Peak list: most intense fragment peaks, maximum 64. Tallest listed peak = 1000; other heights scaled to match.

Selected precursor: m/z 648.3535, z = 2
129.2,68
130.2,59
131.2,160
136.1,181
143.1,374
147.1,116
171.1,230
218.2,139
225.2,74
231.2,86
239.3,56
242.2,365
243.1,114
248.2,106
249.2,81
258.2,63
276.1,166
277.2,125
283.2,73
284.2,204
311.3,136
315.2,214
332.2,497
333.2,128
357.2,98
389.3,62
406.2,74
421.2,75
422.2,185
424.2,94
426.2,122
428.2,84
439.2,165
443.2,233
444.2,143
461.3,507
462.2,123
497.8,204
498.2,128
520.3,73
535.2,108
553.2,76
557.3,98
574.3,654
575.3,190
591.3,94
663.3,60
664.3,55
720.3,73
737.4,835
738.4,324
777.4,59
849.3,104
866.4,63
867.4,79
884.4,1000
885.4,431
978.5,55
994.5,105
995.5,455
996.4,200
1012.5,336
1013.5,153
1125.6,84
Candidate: GLIQFYLENAK
P(correct): 99%
Runners-up: none in contention
Mods: none; Formula: C61H94N14O17; Monoisotopic mass: 1294.6921 Da; Precursor error: +0.2 ppm; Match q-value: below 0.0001; Organism: Trichodesmium erythraeum; Observed mass: 1294.692 Da; Order not fixed by the main ion series: G1-L2
Interpreted peaks:
129.2,68 y1-H2O
130.2,59 ?
131.2,160 ?
136.1,181 immonium Y
143.1,374 a2
147.1,116 y1
171.1,230 b2
218.2,139 y2
225.2,74 ?
231.2,86 ?
239.3,56 ?
242.2,365 ?
243.1,114 ?
248.2,106 ?
249.2,81 ?
258.2,63 ?
276.1,166 ?
277.2,125 ?
283.2,73 ?
284.2,204 b3
311.3,136 ?
315.2,214 y3-NH3
332.2,497 y3
333.2,128 ?
357.2,98 ?
389.3,62 ?
406.2,74 ?
421.2,75 ?
422.2,185 ?
424.2,94 ?
426.2,122 ?
428.2,84 ?
439.2,165 ?
443.2,233 ?
444.2,143 ?
461.3,507 y4
462.2,123 y4 iso1
497.8,204 ?
498.2,128 ?
520.3,73 ?
535.2,108 ?
553.2,76 ?
557.3,98 y5-NH3
574.3,654 y5
575.3,190 y5 iso1
591.3,94 ?
663.3,60 ?
664.3,55 ?
720.3,73 y6-NH3
737.4,835 y6
738.4,324 y6 iso1
777.4,59 ?
849.3,104 ?
866.4,63 y7-H2O
867.4,79 y7-NH3
884.4,1000 y7
885.4,431 y7 iso1
978.5,55 ?
994.5,105 y8-H2O
995.5,455 y8-NH3
996.4,200 y8-NH3 iso1
1012.5,336 y8
1013.5,153 y8 iso1
1125.6,84 y9

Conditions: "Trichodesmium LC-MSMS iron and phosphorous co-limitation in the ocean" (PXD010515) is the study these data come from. Source organism: Trichodesmium erythraeum IMS101. Sample conditions: strain: IMS101. Enzyme used for proteolysis: trypsin. Spectra were acquired on Orbitrap Fusion. Low-resolution MS/MS; allow 0.5 m/z on fragment masses.